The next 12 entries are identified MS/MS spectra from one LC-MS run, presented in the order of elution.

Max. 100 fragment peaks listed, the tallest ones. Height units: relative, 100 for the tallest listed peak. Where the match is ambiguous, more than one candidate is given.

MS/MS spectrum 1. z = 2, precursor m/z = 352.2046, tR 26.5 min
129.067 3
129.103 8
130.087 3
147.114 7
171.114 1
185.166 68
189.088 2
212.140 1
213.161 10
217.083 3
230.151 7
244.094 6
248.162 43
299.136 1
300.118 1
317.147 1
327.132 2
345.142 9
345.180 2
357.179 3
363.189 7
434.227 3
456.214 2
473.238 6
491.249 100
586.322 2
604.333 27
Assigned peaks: 147.114 y1+, 248.162 y2+, 363.189 y3+, 434.227 y4+, 491.249 y5+, 604.333 y6+, 213.161 b2+, 129.103 y1-H2O+, 130.087 y1-NH3+, 230.151 y2-H2O+, 345.180 y3-H2O+, 473.238 y5-H2O+, 586.322 y6-H2O+, 185.166 a2+, 129.067 int(GA), 171.114 int(IG), 189.088 int(DT-CO), 217.083 int(DT), 244.094 int(GAD), 345.142 int(GADT), 357.179 int(IGAD)
Likeliest peptide: VIGADTK
Confidence: near certain, 99%
Monoisotopic mass: 702.3912 Da; Mass error: +4.9 ppm; Protein: Isopentenyl-diphosphate delta-isomerase 2 (IDI2, Q9BXS1)

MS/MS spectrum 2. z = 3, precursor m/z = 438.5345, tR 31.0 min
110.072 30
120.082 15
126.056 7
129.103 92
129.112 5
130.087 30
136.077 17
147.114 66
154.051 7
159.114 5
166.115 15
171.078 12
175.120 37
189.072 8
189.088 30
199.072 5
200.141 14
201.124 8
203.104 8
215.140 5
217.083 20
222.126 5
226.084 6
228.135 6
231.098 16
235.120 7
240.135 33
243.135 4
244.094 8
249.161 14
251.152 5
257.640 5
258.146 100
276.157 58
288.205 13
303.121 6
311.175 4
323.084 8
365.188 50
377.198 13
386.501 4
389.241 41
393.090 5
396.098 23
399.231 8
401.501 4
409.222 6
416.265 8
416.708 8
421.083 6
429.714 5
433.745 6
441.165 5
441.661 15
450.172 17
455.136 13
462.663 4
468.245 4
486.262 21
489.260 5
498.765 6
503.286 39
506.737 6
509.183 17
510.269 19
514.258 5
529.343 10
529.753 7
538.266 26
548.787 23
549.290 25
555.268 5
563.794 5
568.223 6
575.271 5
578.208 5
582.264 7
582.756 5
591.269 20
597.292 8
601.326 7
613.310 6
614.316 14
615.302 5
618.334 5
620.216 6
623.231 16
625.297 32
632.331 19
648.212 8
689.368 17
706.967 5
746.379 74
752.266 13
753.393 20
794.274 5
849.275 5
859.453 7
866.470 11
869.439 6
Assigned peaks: 147.114 y1+, 276.157 y2+, 389.241 y3+, 503.286 y4+, 632.331 y5+, 746.379 y6+, 859.453 y7+, 498.765 y8++, 568.223 b4+, 129.103 y1-H2O+, 130.087 y1-NH3+, 258.146 y2-H2O+, 486.262 y4-NH3+, 243.135 y4-H2O++, 614.316 y5-H2O+, 615.302 y5-NH3+, 794.274 b6-NH3+, 110.072 imm. H
Likeliest peptide: (+43.01)-NC(+57.02)HLNENIEK
Confidence: very likely, 90%
Monoisotopic mass: 1312.5830 Da; Mass error: -1.0 ppm

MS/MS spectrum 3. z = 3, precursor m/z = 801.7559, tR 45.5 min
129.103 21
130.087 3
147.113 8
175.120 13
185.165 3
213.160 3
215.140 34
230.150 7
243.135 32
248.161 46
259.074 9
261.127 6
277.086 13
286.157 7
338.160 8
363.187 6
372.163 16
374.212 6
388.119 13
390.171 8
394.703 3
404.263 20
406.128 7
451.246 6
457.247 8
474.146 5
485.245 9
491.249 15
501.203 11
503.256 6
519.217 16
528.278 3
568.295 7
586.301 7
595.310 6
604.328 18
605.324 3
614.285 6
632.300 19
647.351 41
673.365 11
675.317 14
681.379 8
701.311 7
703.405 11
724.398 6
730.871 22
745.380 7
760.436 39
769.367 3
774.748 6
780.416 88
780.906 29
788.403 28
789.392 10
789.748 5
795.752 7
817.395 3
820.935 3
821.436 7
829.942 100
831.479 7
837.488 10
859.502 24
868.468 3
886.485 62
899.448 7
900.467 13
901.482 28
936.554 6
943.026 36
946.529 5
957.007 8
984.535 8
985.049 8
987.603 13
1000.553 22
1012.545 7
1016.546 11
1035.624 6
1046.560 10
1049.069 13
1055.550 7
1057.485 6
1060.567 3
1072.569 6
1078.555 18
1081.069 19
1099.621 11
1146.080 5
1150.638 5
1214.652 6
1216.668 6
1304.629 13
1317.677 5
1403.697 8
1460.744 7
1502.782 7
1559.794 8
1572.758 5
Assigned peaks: 175.120 y1+, 404.263 y3+, 647.351 y6+, 760.436 y7+, 859.502 y8+, 987.603 y9+, 1216.668 y11+, 673.365 y12++, 1460.744 y13+, 730.871 y13++, 1559.794 y14+, 780.416 y14++, 829.942 y15++, 886.485 y16++, 943.026 y17++, 1016.546 y18++, 1081.069 y19++, 243.135 b2+, 519.217 b4+, 632.300 b5+, 745.380 b6+, 820.935 y15-H2O++, 821.436 y15-NH3++, 1049.069 y19-CH4SO++, 501.203 b4-H2O+, 614.285 b5-H2O+, 215.140 a2+, 795.752 precursor-H2O+++, 185.165 int(IV-CO), 213.160 int(IV), 230.150 int(TK), 259.074 int(EM(+15.99)-H2O), 261.127 int(M(+15.99)L), 277.086 int(EM(+15.99)), 372.163 int(EM(+15.99)L-H2O), 374.212 int(M(+15.99)LI), 388.119 int(EEM(+15.99)-H2O), 390.171 int(EM(+15.99)L), 406.128 int(EEM(+15.99)), 474.146 int(DEND), 503.256 int(EM(+15.99)LI)
Likeliest peptide: LEEM(+15.99)LIVVDENDKVIGADTKR
Confidence: near certain, 99%
Monoisotopic mass: 2402.2363 Da; Mass error: +4.0 ppm; Protein: Isopentenyl-diphosphate delta-isomerase 2 (IDI2, Q9BXS1)

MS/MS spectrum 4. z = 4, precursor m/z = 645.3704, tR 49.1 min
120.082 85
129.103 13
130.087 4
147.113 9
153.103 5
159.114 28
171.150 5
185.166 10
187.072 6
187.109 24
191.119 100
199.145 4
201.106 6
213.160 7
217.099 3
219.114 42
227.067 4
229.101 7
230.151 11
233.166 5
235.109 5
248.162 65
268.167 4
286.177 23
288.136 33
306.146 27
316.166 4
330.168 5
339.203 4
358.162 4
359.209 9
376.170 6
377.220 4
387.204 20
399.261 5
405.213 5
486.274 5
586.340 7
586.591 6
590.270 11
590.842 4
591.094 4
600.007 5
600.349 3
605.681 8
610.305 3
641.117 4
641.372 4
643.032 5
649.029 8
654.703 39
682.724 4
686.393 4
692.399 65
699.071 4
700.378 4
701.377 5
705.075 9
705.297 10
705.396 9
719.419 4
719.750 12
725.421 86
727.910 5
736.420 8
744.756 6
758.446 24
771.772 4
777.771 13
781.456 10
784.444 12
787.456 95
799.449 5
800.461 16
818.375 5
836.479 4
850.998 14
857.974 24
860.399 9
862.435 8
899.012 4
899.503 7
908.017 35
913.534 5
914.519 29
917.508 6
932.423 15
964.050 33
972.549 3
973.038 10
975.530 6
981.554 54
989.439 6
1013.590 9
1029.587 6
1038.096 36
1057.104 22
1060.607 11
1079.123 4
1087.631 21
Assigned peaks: 147.113 y1+, 248.162 y2+, 862.435 y7+, 975.530 y8+, 736.420 y12++, 850.998 y14++, 908.017 y15++, 605.681 y15+++, 981.554 y16++, 654.703 y16+++, 1038.096 y17++, 692.399 y17+++, 1087.631 y18++, 725.421 y18+++, 758.446 y19+++, 787.456 y20+++, 590.842 y20++++, 836.479 y21+++, 219.114 b2+, 306.146 b3+, 405.213 b4+, 777.771 b20+++, 129.103 y1-H2O+, 130.087 y1-NH3+, 230.151 y2-H2O+, 217.099 y4-NH3++, 727.910 y12-NH3++, 899.012 y15-H2O++, 899.503 y15-NH3++, 972.549 y16-H2O++, 973.038 y16-NH3++, 1029.587 y17-NH3++, 1079.123 y18-NH3++, 288.136 b3-H2O+, 387.204 b4-H2O+, 486.274 b5-H2O+, 191.119 a2+, 377.220 a4+, 641.117 precursor-NH3++++, 159.114 int(SV-CO), 171.150 int(VV-CO), 185.166 int(VL-CO), 187.109 int(SV), 199.145 int(VV), 213.160 int(VL), 235.109 int(FS), 268.167 int(SVV-H2O), 286.177 int(SVV), 399.261 int(SVVL), 120.082 imm. F, 591.094 y20++++ iso1, 641.372 precursor-NH3++++ iso1
Likeliest peptide: AFSVVLFNTKNRILIQQRSDTK
Confidence: near certain, 99%
Monoisotopic mass: 2577.4391 Da; Mass error: +5.2 ppm; Protein: Isopentenyl-diphosphate delta-isomerase 2 (IDI2, Q9BXS1)

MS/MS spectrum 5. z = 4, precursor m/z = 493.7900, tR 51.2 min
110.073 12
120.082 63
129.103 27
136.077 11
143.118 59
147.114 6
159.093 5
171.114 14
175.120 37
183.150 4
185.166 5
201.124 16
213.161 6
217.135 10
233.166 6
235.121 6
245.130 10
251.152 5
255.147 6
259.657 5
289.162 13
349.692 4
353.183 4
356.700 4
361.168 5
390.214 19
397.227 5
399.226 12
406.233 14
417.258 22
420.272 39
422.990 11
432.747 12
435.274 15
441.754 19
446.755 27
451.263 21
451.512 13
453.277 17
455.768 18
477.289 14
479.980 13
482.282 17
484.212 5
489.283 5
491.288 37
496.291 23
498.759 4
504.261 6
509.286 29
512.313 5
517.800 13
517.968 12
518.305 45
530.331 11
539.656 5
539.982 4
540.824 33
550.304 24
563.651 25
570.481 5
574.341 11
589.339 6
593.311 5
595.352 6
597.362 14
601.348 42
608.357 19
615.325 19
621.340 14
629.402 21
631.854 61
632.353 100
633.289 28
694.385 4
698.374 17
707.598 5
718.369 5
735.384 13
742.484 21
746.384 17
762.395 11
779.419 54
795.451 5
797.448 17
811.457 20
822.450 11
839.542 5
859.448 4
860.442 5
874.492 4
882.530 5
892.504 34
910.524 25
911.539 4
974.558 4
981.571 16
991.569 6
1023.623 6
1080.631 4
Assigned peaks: 175.120 y1+, 289.162 y2+, 417.258 y3+, 518.305 y4+, 259.657 y4++, 632.353 y5+, 779.419 y6+, 390.214 y6++, 892.504 y7+, 446.755 y7++, 991.569 y8+, 496.291 y8++, 589.339 y10++, 517.968 y13+++, 563.651 y14+++, 422.990 y14++++, 601.348 y15+++, 451.263 y15++++, 171.114 b2+, 441.754 b8++, 981.571 b9+, 491.288 b9++, 1080.631 b10+, 540.824 b10++, 597.362 b11++, 615.325 y5-NH3+, 762.395 y6-NH3+, 874.492 y7-H2O+, 974.558 y8-NH3+, 432.747 b8-H2O++, 482.282 b9-H2O++, 143.118 a2+, 489.283 precursor-H2O++++, 185.166 int(VL-CO), 213.161 int(VL), 251.152 int(LH), 110.073 imm. H, 120.082 imm. F, 451.512 y15++++ iso1
Likeliest peptide: GLLHRAFSVVLFNTKNR
Confidence: near certain, 99%
Monoisotopic mass: 1971.1166 Da; Mass error: +7.2 ppm; Protein: Isopentenyl-diphosphate delta-isomerase 2 (IDI2, Q9BXS1)
Probably co-isolated: FPIVLVGNK, charge 2, m/z 493.81; its peaks: 147.114 y1+, 245.130 b2+, 530.331 y5+, 629.402 y6+, 742.484 y7+, 839.542 y8+

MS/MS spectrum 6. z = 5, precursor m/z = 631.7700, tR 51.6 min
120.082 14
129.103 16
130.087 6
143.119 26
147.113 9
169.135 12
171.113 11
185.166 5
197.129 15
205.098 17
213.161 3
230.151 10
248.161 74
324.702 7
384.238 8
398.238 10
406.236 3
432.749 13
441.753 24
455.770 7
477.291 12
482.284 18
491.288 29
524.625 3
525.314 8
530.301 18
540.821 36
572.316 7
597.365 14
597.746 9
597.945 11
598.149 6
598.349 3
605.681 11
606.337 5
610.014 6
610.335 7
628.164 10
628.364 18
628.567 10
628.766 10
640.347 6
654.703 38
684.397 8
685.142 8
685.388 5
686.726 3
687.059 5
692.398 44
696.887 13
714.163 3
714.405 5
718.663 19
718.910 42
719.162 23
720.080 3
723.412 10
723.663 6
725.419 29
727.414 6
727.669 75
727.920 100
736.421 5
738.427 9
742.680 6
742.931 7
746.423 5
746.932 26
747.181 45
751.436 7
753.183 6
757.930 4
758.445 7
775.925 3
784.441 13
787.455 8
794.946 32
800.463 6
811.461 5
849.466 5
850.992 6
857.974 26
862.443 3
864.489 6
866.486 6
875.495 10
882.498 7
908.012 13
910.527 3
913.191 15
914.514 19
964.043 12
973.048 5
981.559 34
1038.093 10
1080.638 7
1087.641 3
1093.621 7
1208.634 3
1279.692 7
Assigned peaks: 147.113 y1+, 248.161 y2+, 862.443 y7+, 736.421 y12++, 850.992 y14++, 908.012 y15++, 605.681 y15+++, 654.703 y16+++, 1038.093 y17++, 692.398 y17+++, 725.419 y18+++, 758.445 y19+++, 787.455 y20+++, 597.746 y25^5, 171.113 b2+, 324.702 b6++, 398.238 b7++, 882.498 b8+, 441.753 b8++, 981.559 b9+, 491.288 b9++, 1080.638 b10+, 540.821 b10++, 597.365 b11++, 727.920 b13++, 129.103 y1-H2O+, 130.087 y1-NH3+, 230.151 y2-H2O+, 727.414 y12-H2O++, 864.489 b8-H2O+, 432.749 b8-H2O++, 482.284 b9-H2O++, 718.910 b13-H2O++, 143.119 a2+, 628.164 precursor-H2O^5, 628.364 precursor-NH3^5, 185.166 int(VL-CO), 213.161 int(VL), 384.238 int(NRI), 120.082 imm. F, 597.945 y25^5 iso1, 598.149 y25^5 iso2, 598.349 y25^5 iso3, 628.567 precursor-NH3^5 iso1, 628.766 precursor-NH3^5 iso2
Likeliest peptide: GLLHRAFSVVLFNTKNRILIQQRSDTK
Confidence: near certain, 99%
Monoisotopic mass: 3153.7887 Da; Mass error: +7.9 ppm; Protein: Isopentenyl-diphosphate delta-isomerase 2 (IDI2, Q9BXS1)

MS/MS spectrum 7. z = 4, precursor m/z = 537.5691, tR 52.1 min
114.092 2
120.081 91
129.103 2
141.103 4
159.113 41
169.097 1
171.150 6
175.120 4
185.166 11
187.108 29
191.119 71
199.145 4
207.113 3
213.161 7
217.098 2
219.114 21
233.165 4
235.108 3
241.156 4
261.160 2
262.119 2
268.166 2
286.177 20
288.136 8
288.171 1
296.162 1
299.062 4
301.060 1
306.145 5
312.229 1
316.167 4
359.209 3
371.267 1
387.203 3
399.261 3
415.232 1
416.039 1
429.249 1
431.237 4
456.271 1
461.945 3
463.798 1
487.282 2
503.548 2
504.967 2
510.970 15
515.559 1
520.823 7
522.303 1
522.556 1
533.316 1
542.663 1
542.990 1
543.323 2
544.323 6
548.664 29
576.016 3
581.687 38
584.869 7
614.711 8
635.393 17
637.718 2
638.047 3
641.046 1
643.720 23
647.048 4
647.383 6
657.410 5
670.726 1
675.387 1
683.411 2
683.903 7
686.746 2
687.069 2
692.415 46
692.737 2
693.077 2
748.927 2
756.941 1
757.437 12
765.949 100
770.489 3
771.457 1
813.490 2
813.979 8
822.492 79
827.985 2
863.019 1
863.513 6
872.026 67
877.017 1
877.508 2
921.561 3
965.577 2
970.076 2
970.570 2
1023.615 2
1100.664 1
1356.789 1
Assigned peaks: 175.120 y1+, 431.237 y3+, 544.323 y4+, 657.410 y5+, 770.489 y6+, 463.798 y7++, 520.823 y8++, 584.869 y9++, 635.393 y10++, 692.415 y11++, 461.945 y11+++, 765.949 y12++, 510.970 y12+++, 822.492 y13++, 548.664 y13+++, 872.026 y14++, 581.687 y14+++, 921.561 y15++, 614.711 y15+++, 643.720 y16+++, 692.737 y17+++, 219.114 b2+, 306.145 b3+, 1023.615 y8-NH3+, 683.411 y11-H2O++, 683.903 y11-NH3++, 756.941 y12-H2O++, 757.437 y12-NH3++, 813.490 y13-H2O++, 813.979 y13-NH3++, 863.019 y14-H2O++, 863.513 y14-NH3++, 288.136 b3-H2O+, 387.203 b4-H2O+, 191.119 a2+, 533.316 precursor-NH3++++, 159.113 int(SV-CO), 169.097 int(SV-H2O), 171.150 int(VV-CO), 185.166 int(VL-CO), 187.108 int(SV), 199.145 int(VV), 207.113 int(FS-CO), 213.161 int(VL), 217.098 int(FS-H2O), 233.165 int(LF-CO), 235.108 int(FS), 261.160 int(LF), 262.119 int(FN), 268.166 int(SVV-H2O), 286.177 int(SVV), 312.229 int(VVL), 399.261 int(SVVL), 120.081 imm. F, 693.077 y17+++ iso1
Likeliest peptide: AFSVVLFNTKNRILIQQR
Confidence: near certain, 99%
Monoisotopic mass: 2146.2375 Da; Mass error: +4.6 ppm; Protein: Isopentenyl-diphosphate delta-isomerase 2 (IDI2, Q9BXS1)

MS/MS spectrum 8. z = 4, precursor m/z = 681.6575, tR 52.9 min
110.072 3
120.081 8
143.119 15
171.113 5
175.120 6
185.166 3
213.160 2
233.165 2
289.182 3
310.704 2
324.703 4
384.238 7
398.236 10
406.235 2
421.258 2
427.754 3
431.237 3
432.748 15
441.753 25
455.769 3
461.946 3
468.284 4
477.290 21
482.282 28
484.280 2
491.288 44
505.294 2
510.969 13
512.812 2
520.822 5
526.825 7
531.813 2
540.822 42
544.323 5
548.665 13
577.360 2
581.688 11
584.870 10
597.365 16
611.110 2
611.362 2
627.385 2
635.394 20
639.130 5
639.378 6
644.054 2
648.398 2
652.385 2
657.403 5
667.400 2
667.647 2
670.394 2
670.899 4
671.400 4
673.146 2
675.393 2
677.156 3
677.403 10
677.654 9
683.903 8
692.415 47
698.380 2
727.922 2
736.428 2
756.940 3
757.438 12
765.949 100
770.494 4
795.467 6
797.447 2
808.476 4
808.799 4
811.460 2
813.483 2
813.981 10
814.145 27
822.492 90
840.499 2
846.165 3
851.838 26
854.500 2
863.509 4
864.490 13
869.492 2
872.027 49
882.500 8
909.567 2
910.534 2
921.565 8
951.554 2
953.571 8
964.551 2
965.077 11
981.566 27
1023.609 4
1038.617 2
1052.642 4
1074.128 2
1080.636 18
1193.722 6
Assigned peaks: 175.120 y1+, 431.237 y3+, 544.323 y4+, 657.403 y5+, 770.494 y6+, 520.822 y8++, 584.870 y9++, 635.394 y10++, 692.415 y11++, 461.946 y11+++, 765.949 y12++, 510.969 y12+++, 822.492 y13++, 548.665 y13+++, 872.027 y14++, 581.688 y14+++, 921.565 y15++, 965.077 y16++, 1038.617 y17++, 1074.128 y18++, 814.145 y20+++, 851.838 y21+++, 639.130 y21++++, 667.400 y22++++, 171.113 b2+, 421.258 b4+, 577.360 b5+, 289.182 b5++, 648.398 b6+, 324.703 b6++, 795.467 b7+, 398.236 b7++, 882.500 b8+, 441.753 b8++, 981.566 b9+, 491.288 b9++, 1080.636 b10+, 540.822 b10++, 1193.722 b11+, 597.365 b11++, 670.899 b12++, 727.922 b13++, 909.567 y7-NH3+, 1023.609 y8-NH3+, 683.903 y11-NH3++, 756.940 y12-H2O++, 757.438 y12-NH3++, 813.483 y13-H2O++, 813.981 y13-NH3++, 863.509 y14-NH3++, 864.490 b8-H2O+, 432.748 b8-H2O++, 482.282 b9-H2O++, 531.813 b10-H2O++, 143.119 a2+, 854.500 a8+, 953.571 a9+, 1052.642 a10+, 677.156 precursor-H2O++++, 677.403 precursor-NH3++++, 185.166 int(VL-CO), 213.160 int(VL), 384.238 int(NRI), 110.072 imm. H, 120.081 imm. F, 639.378 y21++++ iso1, 667.647 y22++++ iso1, 671.400 b12++ iso1, 677.654 precursor-NH3++++ iso1
Likeliest peptide: GLLHRAFSVVLFNTKNRILIQQR
Confidence: near certain, 99%
Monoisotopic mass: 2722.5871 Da; Mass error: +5.1 ppm; Protein: Isopentenyl-diphosphate delta-isomerase 2 (IDI2, Q9BXS1)

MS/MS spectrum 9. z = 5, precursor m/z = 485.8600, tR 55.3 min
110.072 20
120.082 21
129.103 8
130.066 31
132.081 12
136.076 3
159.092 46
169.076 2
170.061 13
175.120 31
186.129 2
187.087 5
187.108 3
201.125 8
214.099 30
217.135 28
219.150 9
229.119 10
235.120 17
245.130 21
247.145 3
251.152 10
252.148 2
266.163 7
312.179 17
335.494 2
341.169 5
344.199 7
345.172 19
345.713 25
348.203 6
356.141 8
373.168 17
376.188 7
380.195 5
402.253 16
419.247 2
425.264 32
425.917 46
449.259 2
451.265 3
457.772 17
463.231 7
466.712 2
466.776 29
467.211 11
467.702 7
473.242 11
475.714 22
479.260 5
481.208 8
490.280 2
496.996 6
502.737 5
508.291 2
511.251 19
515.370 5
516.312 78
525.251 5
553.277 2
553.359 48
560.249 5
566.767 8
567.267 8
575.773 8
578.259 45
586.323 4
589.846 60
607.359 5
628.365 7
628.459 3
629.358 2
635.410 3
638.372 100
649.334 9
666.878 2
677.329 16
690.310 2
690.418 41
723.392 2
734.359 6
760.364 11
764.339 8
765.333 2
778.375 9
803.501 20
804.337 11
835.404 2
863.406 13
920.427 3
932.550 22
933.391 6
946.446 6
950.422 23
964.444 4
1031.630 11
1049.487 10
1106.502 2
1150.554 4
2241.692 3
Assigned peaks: 175.120 y1+, 312.179 y2+, 425.264 y3+, 553.359 y4+, 690.418 y5+, 345.713 y5++, 803.501 y6+, 402.253 y6++, 932.550 y7+, 466.776 y7++, 516.312 y8++, 589.846 y9++, 638.372 y10++, 425.917 y10+++, 373.168 b2+, 950.422 b7+, 475.714 b7++, 1049.487 b8+, 525.251 b8++, 575.773 b9++, 457.772 y7-H2O++, 466.712 b7-H2O++, 566.767 b9-H2O++, 345.172 a2+, 201.125 int(VT), 217.135 int(PF-CO), 219.150 int(FV-CO), 229.119 int(LD), 235.120 int(PH), 245.130 int(PF), 247.145 int(FV), 251.152 int(HL), 266.163 int(HK), 344.199 int(PFV), 348.203 int(PHL), 376.188 int(FVE), 380.195 int(ELH), 463.231 int(PHLD), 473.242 int(PFVE), 479.260 int(VELH), 481.208 int(HLDD), 508.291 int(ELHK), 578.259 int(PHLDD), 586.323 int(PFVEL), 677.329 int(PHLDDV), 110.072 imm. H, 120.082 imm. F, 159.092 imm. W, 567.267 b9-H2O++ iso1
Likeliest peptide: WWPHLDDVTPFVELHKIHR
Confidence: near certain, 99%
Monoisotopic mass: 2424.2491 Da; Mass error: +6.0 ppm; Protein: Isopentenyl-diphosphate delta-isomerase 2 (IDI2, Q9BXS1)

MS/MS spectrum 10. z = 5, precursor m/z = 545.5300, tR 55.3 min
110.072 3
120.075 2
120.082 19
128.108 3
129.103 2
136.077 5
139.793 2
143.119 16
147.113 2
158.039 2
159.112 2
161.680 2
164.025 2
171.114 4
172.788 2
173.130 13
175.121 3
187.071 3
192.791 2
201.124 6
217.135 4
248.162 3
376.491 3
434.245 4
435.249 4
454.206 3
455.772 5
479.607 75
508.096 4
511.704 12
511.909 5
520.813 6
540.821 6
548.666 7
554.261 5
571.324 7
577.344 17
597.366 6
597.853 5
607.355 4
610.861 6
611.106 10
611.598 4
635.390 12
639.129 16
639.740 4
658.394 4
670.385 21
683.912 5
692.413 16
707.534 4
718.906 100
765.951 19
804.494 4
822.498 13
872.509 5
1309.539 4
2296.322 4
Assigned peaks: 175.121 y1+, 520.813 y8++, 635.390 y10++, 692.413 y11++, 765.951 y12++, 822.498 y13++, 548.666 y13+++, 171.114 b2+, 540.821 b10++, 597.366 b11++, 683.912 y11-NH3++, 718.906 b13-H2O++, 143.119 a2+, 110.072 imm. H, 120.082 imm. F
Likeliest peptide: GLLHRAFSVVLFNTKNRILIQQR
Confidence: very likely, 90%
Monoisotopic mass: 2722.5871 Da; Mass error: +9.7 ppm; Protein: Isopentenyl-diphosphate delta-isomerase 2 (IDI2, Q9BXS1)

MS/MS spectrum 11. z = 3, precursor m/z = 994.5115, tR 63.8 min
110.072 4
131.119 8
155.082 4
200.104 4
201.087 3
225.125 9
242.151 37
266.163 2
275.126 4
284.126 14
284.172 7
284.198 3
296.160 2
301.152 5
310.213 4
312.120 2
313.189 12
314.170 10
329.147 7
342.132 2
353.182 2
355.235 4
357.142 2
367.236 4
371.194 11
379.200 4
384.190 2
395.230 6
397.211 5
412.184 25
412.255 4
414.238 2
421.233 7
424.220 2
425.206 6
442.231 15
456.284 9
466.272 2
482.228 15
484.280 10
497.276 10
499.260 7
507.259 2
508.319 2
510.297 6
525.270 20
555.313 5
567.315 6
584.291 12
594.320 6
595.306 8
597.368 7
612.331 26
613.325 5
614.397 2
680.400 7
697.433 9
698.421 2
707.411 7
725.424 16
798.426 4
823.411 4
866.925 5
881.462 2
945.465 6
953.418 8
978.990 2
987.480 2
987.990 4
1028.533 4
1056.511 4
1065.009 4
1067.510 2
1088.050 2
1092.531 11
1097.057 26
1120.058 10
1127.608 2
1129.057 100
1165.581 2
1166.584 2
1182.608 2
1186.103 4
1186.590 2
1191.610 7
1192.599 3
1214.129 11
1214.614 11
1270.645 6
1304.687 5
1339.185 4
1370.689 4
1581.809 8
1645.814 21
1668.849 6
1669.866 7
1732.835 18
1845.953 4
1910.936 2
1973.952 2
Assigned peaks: 284.172 y2+, 421.233 y3+, 584.291 y4+, 798.426 y6+, 945.465 y7+, 1092.531 y8+, 1191.610 y9+, 1304.687 y10+, 1645.814 y13+, 823.411 y13++, 1732.835 y14+, 866.925 y14++, 1845.953 y15+, 1129.057 y19++, 1270.645 y22++, 1370.689 y24++, 242.151 b2+, 313.189 b3+, 442.231 b4+, 555.313 b5+, 612.331 b6+, 725.424 b7+, 266.163 y2-H2O+, 881.462 y7-CH4SO+, 1028.533 y8-CH4SO+, 1127.608 y9-CH4SO+, 1581.809 y13-CH4SO+, 1668.849 y14-CH4SO+, 978.990 y16-NH3++, 1097.057 y19-CH4SO++, 1120.058 y19-H2O++, 225.125 b2-NH3+, 296.160 b3-NH3+, 424.220 b4-H2O+, 425.206 b4-NH3+, 594.320 b6-H2O+, 595.306 b6-NH3+, 707.411 b7-H2O+, 414.238 a4+, 155.082 int(PG), 200.104 int(QA), 201.087 int(AE), 275.126 int(HH), 284.126 int(PGE), 284.198 int(LGI), 314.170 int(AEL), 329.147 int(QAE), 342.132 int(PED), 353.182 int(EQI-H2O), 371.194 int(EQI), 397.211 int(IPGE), 412.184 int(PGEQ), 525.270 int(PGEQI), 110.072 imm. H, 1669.866 y14-CH4SO+ iso1
Likeliest peptide: LQAELGIPGEQISPEDIVFM(+15.99)TIYHHK
Confidence: near certain, 99%
Monoisotopic mass: 2980.5004 Da; Mass error: +4.1 ppm; Protein: Isopentenyl-diphosphate delta-isomerase 2 (IDI2, Q9BXS1)

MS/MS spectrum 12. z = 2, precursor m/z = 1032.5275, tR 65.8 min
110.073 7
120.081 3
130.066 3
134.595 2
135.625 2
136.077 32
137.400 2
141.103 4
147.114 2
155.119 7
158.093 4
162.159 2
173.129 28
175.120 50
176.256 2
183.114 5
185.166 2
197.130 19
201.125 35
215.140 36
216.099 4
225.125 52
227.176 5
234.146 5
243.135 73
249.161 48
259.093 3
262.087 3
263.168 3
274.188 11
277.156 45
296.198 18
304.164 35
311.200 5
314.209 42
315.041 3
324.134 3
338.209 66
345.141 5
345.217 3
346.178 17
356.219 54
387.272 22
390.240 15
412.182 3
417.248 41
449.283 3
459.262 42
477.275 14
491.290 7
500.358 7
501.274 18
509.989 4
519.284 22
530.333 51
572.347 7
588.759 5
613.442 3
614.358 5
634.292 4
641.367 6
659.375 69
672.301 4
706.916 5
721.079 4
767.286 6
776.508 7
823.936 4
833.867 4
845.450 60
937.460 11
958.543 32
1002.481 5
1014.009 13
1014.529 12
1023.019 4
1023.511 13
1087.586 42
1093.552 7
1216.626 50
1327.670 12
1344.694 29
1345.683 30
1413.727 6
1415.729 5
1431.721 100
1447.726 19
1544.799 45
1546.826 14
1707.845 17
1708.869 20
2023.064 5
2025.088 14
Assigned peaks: 175.120 y1+, 304.164 y2+, 417.248 y3+, 530.333 y4+, 659.375 y5+, 845.450 y6+, 958.543 y7+, 1087.586 y8+, 1216.626 y9+, 1344.694 y10+, 1431.721 y11+, 1544.799 y12+, 158.093 y1-NH3+, 641.367 y5-H2O+, 1327.670 y10-NH3+, 173.129 int(LS-CO), 183.114 int(LS-H2O), 201.125 int(LS), 215.140 int(EL-CO), 216.099 int(SQ), 225.125 int(EL-H2O), 227.176 int(IL), 243.135 int(EL), 249.161 int(LY-CO), 259.093 int(EE), 277.156 int(LY), 338.209 int(ELL-H2O), 345.141 int(SQE), 356.219 int(ELL), 390.240 int(ILY), 477.275 int(LYLS), 136.077 imm. Y
Likeliest peptide: (+43.01)-SILYLSQEELWELLER
Confidence: very likely, 90%
Monoisotopic mass: 2063.0575 Da; Mass error: -8.3 ppm; Protein: Isopentenyl-diphosphate delta-isomerase 2 (IDI2, Q9BXS1)

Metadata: The material is from Homo sapiens. The protein sample was treated with trypsin for digestion. Fragmentation method: HCD.